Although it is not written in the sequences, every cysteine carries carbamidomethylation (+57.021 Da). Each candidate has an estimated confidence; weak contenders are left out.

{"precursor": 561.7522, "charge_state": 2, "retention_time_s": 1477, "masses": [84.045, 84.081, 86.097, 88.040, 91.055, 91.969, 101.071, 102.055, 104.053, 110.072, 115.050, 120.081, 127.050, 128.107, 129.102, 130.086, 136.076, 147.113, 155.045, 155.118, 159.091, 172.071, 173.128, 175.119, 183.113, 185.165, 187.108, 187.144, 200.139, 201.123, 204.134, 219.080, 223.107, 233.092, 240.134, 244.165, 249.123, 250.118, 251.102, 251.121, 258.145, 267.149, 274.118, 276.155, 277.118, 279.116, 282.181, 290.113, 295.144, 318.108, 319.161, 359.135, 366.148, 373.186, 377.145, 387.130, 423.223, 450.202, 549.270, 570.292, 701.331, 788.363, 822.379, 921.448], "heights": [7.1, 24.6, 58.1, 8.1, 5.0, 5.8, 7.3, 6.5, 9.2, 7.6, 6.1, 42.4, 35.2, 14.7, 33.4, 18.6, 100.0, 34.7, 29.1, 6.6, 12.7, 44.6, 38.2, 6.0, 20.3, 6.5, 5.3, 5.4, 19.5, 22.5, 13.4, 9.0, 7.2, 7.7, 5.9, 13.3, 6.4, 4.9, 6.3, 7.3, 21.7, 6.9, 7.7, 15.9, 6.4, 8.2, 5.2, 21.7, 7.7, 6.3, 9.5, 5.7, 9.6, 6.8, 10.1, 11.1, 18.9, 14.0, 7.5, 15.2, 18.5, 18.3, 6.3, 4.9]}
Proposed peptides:
* GNYSMFFEK [0.99]
PTMs: none
Molecular formula: C52H71N11O15S
Mass error: +4.2 ppm
Explained intensity: 48%
Bonds covered: 7 of 8
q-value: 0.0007
Measured neutral mass: 1121.490 Da
Fragment assignments: 84.045: E-18 immonium, 84.081: K-17 immonium, 102.055: E immonium, 104.053: M immonium, 120.081: F immonium, 129.102: y1-18, 130.086: y1-17, 136.076: Y immonium, 147.113: y1, 155.045: b2-17, 172.071: b2, 258.145: y2-18, 276.155: y2, 318.108: b3-17, 366.148: int. SMF, 423.223: y3, 570.292: y4, 701.331: y5, 788.363: y6

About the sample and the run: Digestion protease: trypsin. Measured on Q Exactive (HCD).